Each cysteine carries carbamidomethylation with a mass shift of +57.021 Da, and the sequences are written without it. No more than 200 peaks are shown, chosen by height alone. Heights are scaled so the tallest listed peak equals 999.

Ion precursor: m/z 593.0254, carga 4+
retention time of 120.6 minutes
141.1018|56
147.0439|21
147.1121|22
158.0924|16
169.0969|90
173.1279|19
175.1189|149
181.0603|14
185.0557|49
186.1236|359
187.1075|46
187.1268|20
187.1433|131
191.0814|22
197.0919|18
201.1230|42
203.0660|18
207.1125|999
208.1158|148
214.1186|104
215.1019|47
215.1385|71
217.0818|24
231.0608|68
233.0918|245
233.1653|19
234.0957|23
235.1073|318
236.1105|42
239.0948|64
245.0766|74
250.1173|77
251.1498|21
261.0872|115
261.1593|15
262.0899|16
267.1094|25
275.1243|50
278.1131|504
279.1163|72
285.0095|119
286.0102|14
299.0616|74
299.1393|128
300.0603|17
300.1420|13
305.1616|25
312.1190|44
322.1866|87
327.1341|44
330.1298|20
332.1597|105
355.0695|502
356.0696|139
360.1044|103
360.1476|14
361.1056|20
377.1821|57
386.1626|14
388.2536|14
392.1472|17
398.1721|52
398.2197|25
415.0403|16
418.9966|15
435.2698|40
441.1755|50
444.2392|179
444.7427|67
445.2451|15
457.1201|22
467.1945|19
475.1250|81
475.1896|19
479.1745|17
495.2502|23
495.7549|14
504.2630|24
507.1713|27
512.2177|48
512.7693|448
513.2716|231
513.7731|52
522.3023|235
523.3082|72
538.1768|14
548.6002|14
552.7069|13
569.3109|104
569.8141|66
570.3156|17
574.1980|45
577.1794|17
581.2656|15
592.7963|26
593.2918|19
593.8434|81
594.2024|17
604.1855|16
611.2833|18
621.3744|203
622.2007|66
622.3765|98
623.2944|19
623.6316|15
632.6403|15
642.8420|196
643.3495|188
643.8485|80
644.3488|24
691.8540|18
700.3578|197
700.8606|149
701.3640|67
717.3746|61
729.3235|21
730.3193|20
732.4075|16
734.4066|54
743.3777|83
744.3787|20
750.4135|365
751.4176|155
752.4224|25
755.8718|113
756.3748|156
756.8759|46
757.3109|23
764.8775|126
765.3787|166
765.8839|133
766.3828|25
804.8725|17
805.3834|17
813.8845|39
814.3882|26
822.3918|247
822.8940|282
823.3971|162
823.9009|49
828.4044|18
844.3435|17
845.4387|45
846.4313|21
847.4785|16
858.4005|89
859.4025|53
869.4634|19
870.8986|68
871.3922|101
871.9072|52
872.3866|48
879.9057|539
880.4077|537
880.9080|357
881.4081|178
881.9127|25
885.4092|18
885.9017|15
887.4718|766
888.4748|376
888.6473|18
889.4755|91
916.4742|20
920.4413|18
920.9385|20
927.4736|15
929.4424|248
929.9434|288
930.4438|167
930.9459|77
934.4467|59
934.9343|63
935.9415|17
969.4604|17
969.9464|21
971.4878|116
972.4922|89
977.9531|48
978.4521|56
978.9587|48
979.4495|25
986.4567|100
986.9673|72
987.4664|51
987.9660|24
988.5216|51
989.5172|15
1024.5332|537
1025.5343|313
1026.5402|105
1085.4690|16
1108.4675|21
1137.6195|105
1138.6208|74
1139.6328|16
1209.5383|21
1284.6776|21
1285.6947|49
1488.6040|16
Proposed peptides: {"AYYNVDDEDFIHHEVSLFR": "99%"}
Modified residues: none
Elemental formula: C108H149N27O34
Precursor error: -1.5 ppm
Explained intensity: 78%
Backbone bonds with an ion: 17 of 18
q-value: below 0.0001
Species: Bdellovibrio bacteriovorus
Neutral mass: 2368.072 Da
Residues the ladder does not order: A1-Y2
Peak assignments:
- y(1)-NH3, 158.09
- int VS-H2O, 169.10
- int SL-CO, 173.13
- y(1), 175.12
- int NV-CO, 186.12
- int VS, 187.11
- int NV-CO iso1, 187.13
- int SL, 201.12
- int DD-CO, 203.07
- a(2), 207.11
- a(2) iso1, 208.12
- int NV, 214.12
- int VD, 215.10
- int DE-CO, 217.08
- int DD, 231.06
- int FI-CO, 233.17
- b(2), 235.11
- b(2) iso1, 236.11
- int DE, 245.08
- int YN-CO, 250.12
- int IH, 251.15
- int FI, 261.16
- int HE, 267.11
- int HH, 275.12
- int YN, 278.11
- int YN iso1, 279.12
- int YY-CO, 299.14
- int YY-CO iso1, 300.14
- y(2)-NH3, 305.16
- y(2), 322.19
- int YY, 327.13
- int VDD, 330.13
- int DDE, 360.10
- int DDE iso1, 361.11
- int YNV, 377.18
- int EDF, 392.15
- b(3), 398.17
- int FIH, 398.22
- y(3), 435.27
- int YYN, 441.18
- y(7)^2, 444.24
- y(7)^2 iso1, 444.74
- y(7)^2 iso2, 445.25
- int DEDF, 507.17
- b(4), 512.22
- y(8)^2, 512.77
- y(8)^2 iso1, 513.27
- y(8)^2 iso2, 513.77
- y(4), 522.30
- y(4) iso1, 523.31
- y(13)^3, 548.60
- y(9)^2, 569.31
- y(9)^2 iso1, 569.81
- y(9)^2 iso2, 570.32
- b(5), 611.28
- y(5), 621.37
- y(5) iso1, 622.38
- y(10)^2, 642.84
- y(10)^2 iso1, 643.35
- y(10)^2 iso2, 643.85
- y(10)^2 iso3, 644.35
- y(11)^2, 700.36
- y(11)^2 iso1, 700.86
- y(11)^2 iso2, 701.36
- y(6)-H2O, 732.41
- y(6), 750.41
- y(6) iso1, 751.42
- y(6) iso2, 752.42
- y(12)-H2O^2, 755.87
- y(12)-H2O^2 iso1, 756.37
- y(12)-H2O^2 iso2, 756.88
- y(12)^2, 764.88
- y(12)^2 iso1, 765.38
- y(12)^2 iso2, 765.88
- y(12)^2 iso3, 766.38
- y(13)-NH3^2, 813.88
- y(13)-NH3^2 iso1, 814.39
- y(13)^2, 822.39
- y(13)^2 iso1, 822.89
- y(13)^2 iso2, 823.40
- y(13)^2 iso3, 823.90
- y(7)-H2O, 869.46
- y(14)-H2O^2, 870.90
- y(14)-NH3^2, 871.39
- y(14)^2, 879.91
- y(14)^2 iso1, 880.41
- y(14)^2 iso2, 880.91
- y(14)^2 iso3, 881.41
- y(7), 887.47
- y(7) iso1, 888.47
- y(7) iso2, 889.48
- y(15)-H2O^2, 920.44
- y(15)-H2O^2 iso1, 920.94
- y(15)^2, 929.44
- y(15)^2 iso1, 929.94
- y(15)^2 iso2, 930.44
- y(15)^2 iso3, 930.95
- y(16)-NH3^2, 977.95
- y(16)-NH3^2 iso1, 978.45
- y(16)-NH3^2 iso2, 978.96
- y(16)^2, 986.46
- y(8), 1024.53
- y(8) iso1, 1025.53
- y(8) iso2, 1026.54
- y(9), 1137.62
- y(9) iso1, 1138.62
- y(9) iso2, 1139.63
- y(10), 1284.68

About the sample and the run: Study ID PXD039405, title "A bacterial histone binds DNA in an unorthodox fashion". Sample conditions: organism: Bdellovibrio bacteriovorus; material: cells; extract: whole cell extract; method: Q Exactive, HCD, 120 min gradient. The digest was prepared with trypsin. Ions fragmented via HCD.